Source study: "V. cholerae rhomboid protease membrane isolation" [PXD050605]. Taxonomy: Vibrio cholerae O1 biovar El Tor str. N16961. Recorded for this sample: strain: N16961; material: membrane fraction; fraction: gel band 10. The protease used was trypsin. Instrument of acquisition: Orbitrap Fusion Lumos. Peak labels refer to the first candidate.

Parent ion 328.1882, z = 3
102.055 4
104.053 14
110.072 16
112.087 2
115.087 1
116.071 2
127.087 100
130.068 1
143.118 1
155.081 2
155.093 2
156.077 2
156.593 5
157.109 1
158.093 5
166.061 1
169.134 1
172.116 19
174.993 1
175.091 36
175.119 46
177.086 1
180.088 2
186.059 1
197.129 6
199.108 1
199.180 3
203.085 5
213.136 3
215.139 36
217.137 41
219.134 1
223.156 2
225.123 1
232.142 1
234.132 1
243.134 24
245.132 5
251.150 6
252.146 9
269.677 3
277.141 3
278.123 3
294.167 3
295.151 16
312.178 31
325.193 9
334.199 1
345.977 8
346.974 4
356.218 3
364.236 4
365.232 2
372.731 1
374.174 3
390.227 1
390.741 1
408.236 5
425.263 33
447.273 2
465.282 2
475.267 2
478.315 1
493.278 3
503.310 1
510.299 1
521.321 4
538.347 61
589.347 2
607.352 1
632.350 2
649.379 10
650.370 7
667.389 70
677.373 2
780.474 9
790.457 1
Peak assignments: 175.119: y1+ +R, 312.178: y2+ +H, 156.593: y2++, 425.263: y3+ +L, 213.136: y3++, 538.347: y4+ +L, 269.677: y4++, 667.389: y5+ +E, 334.199: y5++, 780.474: y6+ +I, 390.741: y6++, 203.085: b2+ +AM, 157.109: y1-H2O+, 158.093: y1-NH3+, 294.167: y2-H2O+, 295.151: y2-NH3+, 408.236: y3-NH3+, 521.321: y4-NH3+, 649.379: y5-H2O+, 650.370: y5-NH3+, 325.193: y5-H2O++, 175.091: a2+, 215.139: internal IE-CO, 217.137: internal MI-CO, 223.156: internal LH-CO, 225.123: internal IE-H2O, 243.134: internal IE, 245.132: internal MI, 251.150: internal LH, 356.218: internal IEL, 364.236: internal LLH, 374.174: internal MIE, 493.278: internal ELLH, 102.055: immonium E, 104.053: immonium M, 110.072: immonium H, 112.087: immonium R-NH3
Candidates, best first:
  AMIELLHR - 99%
Theoretical neutral mass: 981.5430 Da
Share of listed intensity explained: 72%
Backbone bonds with an ion: 6 of 7
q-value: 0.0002
Protein match: Transcriptional activator HlyU (hlyU, P52695)
Organism: Vibrio cholerae
Precursor neutral mass: 981.543 Da